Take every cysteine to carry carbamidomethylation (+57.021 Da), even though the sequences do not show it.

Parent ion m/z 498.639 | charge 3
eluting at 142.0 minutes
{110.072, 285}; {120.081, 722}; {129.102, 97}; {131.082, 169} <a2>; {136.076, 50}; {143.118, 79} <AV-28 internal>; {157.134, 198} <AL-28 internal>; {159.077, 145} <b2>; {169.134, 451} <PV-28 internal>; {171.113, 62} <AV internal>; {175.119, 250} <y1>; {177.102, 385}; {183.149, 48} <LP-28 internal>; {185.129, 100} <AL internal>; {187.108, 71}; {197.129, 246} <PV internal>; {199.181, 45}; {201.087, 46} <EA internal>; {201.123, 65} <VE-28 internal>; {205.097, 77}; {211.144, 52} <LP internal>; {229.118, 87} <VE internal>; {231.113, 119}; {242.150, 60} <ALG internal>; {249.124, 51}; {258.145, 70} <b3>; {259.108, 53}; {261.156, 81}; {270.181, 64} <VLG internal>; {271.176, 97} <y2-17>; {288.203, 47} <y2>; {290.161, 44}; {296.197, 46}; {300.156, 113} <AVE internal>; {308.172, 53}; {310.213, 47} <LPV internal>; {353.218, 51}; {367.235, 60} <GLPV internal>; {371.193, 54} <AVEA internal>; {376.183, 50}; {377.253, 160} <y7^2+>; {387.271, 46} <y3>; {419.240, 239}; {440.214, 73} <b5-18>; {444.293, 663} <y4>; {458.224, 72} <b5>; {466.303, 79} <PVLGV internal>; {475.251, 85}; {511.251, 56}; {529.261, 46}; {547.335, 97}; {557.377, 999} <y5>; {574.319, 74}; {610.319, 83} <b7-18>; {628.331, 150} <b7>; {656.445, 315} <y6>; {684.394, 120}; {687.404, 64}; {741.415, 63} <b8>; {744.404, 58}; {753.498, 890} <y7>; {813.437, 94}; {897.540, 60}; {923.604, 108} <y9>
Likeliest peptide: SAVEALGLPVLGVLR (confidence 99%)
PTMs: none
Intensity explained: 66%
Observed mass: 1492.895 Da

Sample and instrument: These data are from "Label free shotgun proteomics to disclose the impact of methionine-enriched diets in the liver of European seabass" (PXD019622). Species: Dicentrarchus labrax. The sample: material: liver; time: 85 days of feeding. The peptides come from proteins digested with trypsin. The measurements were made on Q Exactive.